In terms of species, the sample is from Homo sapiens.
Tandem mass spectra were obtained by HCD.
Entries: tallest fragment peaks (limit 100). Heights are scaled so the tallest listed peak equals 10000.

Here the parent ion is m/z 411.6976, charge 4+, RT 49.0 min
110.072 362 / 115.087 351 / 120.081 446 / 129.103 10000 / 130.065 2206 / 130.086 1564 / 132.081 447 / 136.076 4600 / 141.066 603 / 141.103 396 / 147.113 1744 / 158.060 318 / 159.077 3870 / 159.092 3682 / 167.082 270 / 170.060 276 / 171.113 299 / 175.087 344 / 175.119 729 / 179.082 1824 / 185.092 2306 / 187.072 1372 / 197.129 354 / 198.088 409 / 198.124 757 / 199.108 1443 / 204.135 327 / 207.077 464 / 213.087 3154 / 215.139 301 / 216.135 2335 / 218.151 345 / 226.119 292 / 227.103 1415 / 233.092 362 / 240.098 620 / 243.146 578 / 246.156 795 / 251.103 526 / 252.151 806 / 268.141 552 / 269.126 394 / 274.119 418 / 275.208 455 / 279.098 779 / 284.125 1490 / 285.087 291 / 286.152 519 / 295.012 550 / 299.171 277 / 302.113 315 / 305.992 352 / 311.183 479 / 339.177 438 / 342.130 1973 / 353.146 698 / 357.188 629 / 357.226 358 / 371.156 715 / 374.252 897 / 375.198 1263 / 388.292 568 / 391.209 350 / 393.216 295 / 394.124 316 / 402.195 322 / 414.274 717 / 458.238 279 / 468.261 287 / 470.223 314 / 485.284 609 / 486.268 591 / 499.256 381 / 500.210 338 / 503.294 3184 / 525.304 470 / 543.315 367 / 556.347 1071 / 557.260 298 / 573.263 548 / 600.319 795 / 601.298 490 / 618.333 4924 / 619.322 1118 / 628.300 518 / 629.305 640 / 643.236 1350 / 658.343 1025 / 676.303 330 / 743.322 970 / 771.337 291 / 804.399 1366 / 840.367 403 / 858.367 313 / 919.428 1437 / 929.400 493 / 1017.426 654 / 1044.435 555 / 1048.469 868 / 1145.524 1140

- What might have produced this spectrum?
  PDASKPEDWDERAK - near certain, 99%

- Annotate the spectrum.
  129.103: y1-H2O | 130.086: y1-NH3 | 147.113: y1 | 159.092: imm(W) | 185.092: a2 | 213.087: b2 | 218.151: y2 | 243.146: y4-H2O²⁺ | 252.151: y4²⁺ | 284.125: b3 | 339.177: internal-ERA-H2O | 342.130: internal-PED | 353.146: b4-H2O | 357.188: internal-ERA | 357.226: y3-NH3 | 371.156: b4 | 374.252: y3 | 470.223: internal-KPED | 485.284: y4-H2O | 486.268: y4-NH3 | 499.256: b5 | 503.294: y4 | 573.263: y9²⁺ | 601.298: y5-NH3 | 643.236: internal-PEDWD | 804.399: y6 | 840.367: b8 | 919.428: y7 | 1048.469: y8 | 1145.524: y9

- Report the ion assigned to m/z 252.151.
  m/z: 252.151 | Ion: y4²⁺ | Description: the last 4 residues (ERAK), charge 2+

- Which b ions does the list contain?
  b2, b3, b4, b5 and b8.

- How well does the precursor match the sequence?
  Calculation gives m/z 411.6970, hence an error of +1.6 ppm.